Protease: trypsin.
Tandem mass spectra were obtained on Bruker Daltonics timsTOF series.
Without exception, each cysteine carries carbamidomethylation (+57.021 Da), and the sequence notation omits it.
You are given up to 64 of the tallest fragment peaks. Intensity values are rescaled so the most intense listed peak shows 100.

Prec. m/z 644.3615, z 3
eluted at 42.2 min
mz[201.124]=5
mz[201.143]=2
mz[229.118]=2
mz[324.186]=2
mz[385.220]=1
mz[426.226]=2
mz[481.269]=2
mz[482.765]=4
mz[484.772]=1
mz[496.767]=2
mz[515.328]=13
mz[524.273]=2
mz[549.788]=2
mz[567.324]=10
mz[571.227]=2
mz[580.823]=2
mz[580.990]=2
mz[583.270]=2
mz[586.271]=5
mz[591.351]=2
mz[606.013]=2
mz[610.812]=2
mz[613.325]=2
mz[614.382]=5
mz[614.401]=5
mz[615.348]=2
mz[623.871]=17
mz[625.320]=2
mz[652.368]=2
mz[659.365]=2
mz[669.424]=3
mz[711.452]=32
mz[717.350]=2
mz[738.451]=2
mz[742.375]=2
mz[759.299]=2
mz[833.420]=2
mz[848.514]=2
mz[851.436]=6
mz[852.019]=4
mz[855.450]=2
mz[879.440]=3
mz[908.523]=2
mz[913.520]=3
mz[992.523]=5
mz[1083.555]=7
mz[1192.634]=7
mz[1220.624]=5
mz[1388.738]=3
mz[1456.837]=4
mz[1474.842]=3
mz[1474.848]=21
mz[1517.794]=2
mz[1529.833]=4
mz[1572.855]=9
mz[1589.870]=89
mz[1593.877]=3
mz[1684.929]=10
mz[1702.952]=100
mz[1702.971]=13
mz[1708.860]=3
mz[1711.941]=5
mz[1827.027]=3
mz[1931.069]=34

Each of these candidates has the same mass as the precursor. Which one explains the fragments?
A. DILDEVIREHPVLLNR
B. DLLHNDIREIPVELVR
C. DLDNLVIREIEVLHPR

DILDEVIREHPVLLNR, listed as A.

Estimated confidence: 0.99
Peaks accounted for: a2 201.124; b2 229.118; b3-H2O 324.186; y3-NH3 385.220; y4 515.328; y9++ 567.324; b5 586.271; b10++ 610.812; y5 614.401; y10++ 623.871; y6 711.452; y7 848.514; y15++ 908.523; b9 1083.555; a10 1192.634; b10 1220.624; y12-H2O 1456.837; y12 1474.848; b13 1529.833; y13-NH3 1572.855; y13 1589.870; y14-H2O 1684.929; y14 1702.952; precursor 1931.069